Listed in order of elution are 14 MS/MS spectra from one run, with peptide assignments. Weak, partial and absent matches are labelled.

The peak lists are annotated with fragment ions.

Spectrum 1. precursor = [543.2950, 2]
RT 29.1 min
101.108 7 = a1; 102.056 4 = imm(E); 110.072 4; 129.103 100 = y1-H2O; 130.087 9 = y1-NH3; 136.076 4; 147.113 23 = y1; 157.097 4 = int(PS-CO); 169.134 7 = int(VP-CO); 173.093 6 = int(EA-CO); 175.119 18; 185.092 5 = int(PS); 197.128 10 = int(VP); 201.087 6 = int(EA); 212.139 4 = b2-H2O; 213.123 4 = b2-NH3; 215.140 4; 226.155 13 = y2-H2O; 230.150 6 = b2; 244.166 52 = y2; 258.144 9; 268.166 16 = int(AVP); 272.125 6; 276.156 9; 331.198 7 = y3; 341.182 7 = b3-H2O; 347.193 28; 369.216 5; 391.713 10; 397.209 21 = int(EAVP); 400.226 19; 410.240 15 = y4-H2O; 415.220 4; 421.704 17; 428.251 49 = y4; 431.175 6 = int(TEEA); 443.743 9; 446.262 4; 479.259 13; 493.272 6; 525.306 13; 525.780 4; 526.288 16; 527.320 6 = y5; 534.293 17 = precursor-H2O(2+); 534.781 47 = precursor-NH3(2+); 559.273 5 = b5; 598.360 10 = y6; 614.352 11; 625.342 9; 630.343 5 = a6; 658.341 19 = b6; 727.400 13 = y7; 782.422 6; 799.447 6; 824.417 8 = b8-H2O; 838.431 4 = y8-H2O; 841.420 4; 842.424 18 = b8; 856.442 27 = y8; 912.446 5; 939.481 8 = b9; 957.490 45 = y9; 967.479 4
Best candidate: KTEEAVPSPK, probability 0.99

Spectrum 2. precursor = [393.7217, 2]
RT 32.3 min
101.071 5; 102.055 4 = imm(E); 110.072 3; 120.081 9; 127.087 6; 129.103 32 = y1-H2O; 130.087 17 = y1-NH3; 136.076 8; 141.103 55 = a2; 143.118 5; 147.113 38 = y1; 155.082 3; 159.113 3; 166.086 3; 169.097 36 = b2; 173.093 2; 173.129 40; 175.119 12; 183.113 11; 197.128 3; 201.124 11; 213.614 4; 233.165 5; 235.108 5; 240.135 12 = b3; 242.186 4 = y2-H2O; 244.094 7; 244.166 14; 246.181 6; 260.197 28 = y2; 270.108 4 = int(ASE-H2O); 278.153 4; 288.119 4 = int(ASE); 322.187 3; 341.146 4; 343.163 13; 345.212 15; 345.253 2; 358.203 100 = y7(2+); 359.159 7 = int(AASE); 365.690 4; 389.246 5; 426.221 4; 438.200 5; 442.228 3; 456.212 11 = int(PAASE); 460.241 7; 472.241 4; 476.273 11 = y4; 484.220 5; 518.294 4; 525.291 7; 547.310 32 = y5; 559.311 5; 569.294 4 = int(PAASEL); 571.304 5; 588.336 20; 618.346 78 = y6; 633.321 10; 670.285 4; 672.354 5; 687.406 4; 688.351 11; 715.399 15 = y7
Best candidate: APAASELK, probability 0.98

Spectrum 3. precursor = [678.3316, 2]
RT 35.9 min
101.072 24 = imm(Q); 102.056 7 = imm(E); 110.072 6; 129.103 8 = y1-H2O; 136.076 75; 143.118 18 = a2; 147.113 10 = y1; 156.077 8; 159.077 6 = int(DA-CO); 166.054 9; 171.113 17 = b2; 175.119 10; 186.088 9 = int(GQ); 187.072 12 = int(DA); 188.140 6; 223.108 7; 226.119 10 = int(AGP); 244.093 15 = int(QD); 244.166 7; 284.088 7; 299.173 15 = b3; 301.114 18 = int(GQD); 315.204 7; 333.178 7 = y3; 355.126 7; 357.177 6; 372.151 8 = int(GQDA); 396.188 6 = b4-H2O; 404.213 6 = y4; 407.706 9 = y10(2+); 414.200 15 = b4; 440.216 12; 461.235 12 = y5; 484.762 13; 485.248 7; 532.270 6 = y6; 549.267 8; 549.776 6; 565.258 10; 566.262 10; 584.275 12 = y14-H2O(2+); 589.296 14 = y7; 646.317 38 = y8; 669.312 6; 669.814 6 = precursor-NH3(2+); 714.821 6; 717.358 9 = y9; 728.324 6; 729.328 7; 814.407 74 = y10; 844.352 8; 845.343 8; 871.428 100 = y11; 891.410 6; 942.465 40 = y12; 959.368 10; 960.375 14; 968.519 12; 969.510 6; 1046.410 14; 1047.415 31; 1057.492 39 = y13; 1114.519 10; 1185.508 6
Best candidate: LGQDAGPAGGAGAGEK, probability 0.99

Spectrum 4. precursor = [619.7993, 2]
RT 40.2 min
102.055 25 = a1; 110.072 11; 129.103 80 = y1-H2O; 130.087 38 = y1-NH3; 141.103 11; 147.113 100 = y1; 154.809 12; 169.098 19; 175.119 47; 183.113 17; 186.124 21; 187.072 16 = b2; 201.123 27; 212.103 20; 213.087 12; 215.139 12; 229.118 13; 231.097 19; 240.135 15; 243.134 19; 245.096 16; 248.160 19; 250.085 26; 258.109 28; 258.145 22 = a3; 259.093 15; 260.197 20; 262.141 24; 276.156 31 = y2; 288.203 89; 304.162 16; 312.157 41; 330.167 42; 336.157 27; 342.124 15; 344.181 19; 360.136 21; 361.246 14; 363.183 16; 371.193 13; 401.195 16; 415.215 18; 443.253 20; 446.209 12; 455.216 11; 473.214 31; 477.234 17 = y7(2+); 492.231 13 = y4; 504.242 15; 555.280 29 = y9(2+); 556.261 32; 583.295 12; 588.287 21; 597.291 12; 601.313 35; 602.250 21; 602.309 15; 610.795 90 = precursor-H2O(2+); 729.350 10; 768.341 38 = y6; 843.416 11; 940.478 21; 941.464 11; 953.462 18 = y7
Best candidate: EGVK[Carbamidomethyl]FEESEK, probability 0.75

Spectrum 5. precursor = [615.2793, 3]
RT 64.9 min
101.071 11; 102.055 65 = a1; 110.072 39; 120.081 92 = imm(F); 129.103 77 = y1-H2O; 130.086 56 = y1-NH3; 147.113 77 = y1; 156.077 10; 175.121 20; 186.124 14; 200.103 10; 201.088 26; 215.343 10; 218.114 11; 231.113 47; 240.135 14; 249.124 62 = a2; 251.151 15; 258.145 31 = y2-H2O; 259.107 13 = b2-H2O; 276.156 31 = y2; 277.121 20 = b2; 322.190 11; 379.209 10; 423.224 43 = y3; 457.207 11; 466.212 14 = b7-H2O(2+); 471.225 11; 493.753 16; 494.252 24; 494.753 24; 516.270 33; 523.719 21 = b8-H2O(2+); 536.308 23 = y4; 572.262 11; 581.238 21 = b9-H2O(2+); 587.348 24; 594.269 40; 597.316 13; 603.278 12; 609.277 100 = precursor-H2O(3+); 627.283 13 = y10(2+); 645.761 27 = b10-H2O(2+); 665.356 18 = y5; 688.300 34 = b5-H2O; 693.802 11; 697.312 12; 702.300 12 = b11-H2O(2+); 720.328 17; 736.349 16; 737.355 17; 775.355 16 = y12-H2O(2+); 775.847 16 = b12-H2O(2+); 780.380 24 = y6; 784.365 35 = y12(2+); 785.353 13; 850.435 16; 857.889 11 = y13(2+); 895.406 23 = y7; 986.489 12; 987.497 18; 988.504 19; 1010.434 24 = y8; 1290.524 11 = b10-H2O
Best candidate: EFEK[Carbamidomethyl]DKDDDEIFEK, probability 0.65; EFE[Carbamidomethyl]KDKDDDEIFEK, probability 0.05

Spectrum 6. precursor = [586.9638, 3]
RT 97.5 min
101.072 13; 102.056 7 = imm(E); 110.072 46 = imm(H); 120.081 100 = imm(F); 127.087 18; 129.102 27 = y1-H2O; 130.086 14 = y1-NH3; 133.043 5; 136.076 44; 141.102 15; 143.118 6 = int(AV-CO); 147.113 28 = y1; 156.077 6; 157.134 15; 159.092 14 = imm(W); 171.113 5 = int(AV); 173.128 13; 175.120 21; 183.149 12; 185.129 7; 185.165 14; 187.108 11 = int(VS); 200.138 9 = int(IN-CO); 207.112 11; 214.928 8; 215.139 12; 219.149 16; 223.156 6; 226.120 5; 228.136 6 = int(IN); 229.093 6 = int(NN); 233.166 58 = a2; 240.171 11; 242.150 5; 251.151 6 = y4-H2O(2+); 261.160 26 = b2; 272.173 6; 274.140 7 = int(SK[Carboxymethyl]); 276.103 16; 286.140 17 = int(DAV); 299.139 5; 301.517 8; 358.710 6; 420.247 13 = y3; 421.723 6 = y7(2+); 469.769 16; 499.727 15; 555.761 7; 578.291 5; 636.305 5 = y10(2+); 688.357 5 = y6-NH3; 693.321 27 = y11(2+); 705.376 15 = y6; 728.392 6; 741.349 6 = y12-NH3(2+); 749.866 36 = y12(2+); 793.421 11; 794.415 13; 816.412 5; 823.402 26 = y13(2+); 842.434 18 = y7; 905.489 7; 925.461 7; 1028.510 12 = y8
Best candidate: IFINNEWHDAVSK[Carboxymethyl]K, probability 0.55; LFINNEWHDAVSK[Carboxymethyl]K, probability 0.20

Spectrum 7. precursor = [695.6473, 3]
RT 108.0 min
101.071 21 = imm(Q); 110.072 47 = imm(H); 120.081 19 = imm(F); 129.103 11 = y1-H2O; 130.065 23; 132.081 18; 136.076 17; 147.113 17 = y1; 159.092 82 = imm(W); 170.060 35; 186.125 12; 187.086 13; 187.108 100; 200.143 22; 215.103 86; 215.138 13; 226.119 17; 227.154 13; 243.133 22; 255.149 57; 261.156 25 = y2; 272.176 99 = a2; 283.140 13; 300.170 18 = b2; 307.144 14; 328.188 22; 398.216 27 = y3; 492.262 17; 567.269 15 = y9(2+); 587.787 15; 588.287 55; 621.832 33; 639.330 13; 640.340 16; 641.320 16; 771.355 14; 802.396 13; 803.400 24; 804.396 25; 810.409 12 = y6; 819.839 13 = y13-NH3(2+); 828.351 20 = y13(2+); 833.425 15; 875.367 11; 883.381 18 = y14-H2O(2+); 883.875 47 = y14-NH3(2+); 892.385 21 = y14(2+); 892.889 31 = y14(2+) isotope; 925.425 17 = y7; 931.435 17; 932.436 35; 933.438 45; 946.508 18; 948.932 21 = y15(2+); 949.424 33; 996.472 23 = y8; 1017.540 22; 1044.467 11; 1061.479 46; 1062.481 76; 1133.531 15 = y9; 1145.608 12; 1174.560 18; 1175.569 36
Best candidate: WLQDEMFHADFQHHNK picked at isotope +2, probability 0.99

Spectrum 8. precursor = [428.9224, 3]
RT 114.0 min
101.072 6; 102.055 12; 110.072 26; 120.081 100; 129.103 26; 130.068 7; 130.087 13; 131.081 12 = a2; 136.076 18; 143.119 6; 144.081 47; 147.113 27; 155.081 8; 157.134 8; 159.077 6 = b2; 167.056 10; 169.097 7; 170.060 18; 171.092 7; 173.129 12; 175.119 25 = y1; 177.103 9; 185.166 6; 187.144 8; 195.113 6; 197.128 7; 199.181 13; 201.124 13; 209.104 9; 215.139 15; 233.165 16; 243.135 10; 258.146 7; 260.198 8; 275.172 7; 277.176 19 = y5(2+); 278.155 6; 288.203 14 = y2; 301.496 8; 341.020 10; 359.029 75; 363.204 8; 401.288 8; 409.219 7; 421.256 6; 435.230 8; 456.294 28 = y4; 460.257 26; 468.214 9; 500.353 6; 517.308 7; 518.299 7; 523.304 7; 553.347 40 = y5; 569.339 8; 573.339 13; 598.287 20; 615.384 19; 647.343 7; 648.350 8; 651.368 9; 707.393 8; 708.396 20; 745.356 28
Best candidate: SAPPPPALPPALR picked at isotope +1, probability 0.75

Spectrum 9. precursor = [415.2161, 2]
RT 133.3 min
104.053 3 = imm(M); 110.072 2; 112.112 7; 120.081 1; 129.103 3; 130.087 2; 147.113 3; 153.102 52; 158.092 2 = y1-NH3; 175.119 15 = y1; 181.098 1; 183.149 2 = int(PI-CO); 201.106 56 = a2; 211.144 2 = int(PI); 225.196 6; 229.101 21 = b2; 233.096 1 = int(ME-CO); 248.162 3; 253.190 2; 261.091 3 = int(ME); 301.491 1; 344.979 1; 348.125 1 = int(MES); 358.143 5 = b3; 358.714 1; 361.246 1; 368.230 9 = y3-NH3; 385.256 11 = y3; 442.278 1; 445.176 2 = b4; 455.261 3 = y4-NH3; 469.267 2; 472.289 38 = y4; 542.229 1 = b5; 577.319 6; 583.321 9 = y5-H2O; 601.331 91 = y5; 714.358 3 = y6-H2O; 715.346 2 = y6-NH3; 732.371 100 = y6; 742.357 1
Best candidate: PMESPIR, probability 0.99

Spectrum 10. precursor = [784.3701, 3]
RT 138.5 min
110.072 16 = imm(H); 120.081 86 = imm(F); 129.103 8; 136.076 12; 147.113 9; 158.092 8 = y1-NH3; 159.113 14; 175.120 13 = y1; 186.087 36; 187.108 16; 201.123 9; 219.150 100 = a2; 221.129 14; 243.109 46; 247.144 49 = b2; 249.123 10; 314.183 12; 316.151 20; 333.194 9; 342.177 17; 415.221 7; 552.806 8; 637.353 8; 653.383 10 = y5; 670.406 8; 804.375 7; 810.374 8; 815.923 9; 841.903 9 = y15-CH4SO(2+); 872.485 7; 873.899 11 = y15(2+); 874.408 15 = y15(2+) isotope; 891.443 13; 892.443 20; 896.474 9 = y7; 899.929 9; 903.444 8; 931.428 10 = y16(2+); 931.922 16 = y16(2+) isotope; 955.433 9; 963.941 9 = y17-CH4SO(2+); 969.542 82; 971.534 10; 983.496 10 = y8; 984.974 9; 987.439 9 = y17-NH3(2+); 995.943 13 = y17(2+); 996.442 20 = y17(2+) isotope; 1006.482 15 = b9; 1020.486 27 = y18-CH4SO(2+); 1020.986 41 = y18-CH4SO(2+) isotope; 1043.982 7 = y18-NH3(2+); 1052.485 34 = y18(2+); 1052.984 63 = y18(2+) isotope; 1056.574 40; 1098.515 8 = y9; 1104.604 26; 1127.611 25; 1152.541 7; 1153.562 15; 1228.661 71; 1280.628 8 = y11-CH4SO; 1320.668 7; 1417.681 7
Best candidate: FVLEDGAHHM[Oxidation]VDSNEFAFIR picked at isotope +1, probability 0.99

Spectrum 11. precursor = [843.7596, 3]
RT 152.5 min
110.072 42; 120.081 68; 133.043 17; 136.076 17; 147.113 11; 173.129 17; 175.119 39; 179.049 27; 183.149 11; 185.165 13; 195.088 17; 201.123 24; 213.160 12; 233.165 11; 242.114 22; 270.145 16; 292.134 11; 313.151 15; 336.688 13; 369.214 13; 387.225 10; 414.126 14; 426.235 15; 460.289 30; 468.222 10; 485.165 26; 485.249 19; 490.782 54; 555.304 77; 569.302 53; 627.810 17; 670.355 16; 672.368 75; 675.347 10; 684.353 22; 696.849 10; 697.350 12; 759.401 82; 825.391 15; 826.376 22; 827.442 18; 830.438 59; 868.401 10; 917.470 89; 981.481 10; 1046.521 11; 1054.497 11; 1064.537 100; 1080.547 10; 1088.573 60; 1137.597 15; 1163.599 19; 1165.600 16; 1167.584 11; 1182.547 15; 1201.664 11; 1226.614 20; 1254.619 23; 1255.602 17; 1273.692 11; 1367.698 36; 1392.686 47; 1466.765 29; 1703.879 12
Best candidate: no confident match

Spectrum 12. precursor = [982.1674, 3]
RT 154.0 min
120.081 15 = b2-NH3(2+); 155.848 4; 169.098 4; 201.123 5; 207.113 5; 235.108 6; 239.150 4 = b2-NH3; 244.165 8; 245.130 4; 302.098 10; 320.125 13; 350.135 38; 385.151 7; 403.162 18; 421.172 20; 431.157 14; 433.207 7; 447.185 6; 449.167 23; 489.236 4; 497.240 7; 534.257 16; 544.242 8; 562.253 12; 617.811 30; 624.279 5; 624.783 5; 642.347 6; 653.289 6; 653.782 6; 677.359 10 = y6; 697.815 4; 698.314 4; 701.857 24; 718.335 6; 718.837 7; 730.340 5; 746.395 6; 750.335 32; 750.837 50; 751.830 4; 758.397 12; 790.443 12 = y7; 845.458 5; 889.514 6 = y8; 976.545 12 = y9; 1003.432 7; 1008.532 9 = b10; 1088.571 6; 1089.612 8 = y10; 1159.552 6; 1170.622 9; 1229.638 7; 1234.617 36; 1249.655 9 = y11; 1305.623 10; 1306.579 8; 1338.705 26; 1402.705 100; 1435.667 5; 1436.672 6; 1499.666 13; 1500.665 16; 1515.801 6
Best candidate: VRPPSEGTALTDGDQGLC[Carbamidomethyl]LSVLSSNTIR picked at isotope +1, probability 0.90

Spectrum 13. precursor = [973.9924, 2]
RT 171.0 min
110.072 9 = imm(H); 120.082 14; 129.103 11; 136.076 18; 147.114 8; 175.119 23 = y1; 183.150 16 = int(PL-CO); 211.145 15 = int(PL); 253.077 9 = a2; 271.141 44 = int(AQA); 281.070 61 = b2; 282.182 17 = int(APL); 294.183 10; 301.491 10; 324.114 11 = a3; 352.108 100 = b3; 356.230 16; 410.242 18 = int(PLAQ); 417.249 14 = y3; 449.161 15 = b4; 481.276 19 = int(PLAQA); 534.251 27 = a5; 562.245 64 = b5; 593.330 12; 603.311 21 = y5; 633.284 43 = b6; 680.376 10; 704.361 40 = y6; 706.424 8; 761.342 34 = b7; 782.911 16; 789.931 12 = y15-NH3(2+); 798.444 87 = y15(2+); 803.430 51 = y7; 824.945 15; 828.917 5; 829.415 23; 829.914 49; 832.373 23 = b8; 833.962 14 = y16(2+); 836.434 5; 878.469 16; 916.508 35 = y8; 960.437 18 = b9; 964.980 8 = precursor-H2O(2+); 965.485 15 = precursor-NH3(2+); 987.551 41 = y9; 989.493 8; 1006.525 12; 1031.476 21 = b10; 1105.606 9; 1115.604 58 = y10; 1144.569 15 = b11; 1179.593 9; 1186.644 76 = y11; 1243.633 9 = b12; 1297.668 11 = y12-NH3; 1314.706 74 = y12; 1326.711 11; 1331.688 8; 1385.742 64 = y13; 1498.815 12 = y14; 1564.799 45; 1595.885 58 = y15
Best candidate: C[Pyro-carbamidomethyl]HAPLAQAQAIVTGELER, probability 0.75

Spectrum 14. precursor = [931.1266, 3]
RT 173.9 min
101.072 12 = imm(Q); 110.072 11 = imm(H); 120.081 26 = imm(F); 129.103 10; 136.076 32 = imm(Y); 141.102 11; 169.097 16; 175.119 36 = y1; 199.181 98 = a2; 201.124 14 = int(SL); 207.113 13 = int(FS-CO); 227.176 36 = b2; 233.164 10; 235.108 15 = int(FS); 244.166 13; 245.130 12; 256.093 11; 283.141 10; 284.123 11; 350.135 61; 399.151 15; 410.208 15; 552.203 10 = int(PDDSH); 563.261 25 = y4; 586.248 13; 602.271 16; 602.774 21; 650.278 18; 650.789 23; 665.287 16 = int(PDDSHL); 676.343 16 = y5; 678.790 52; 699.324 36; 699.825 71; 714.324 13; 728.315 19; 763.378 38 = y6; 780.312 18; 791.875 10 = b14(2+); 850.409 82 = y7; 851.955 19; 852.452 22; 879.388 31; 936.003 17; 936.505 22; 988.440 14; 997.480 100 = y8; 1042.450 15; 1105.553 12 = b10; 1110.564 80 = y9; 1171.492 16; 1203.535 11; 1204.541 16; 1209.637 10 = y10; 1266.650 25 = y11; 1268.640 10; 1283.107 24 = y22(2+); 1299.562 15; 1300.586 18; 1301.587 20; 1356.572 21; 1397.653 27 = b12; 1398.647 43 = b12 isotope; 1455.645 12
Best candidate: IIPDDSHLDVYEQGVLFSSLC[Carbamidomethyl]LDR, probability 0.99

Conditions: The peptides result from digestion with trypsin. Instrument = Q Exactive; fragmentation = HCD.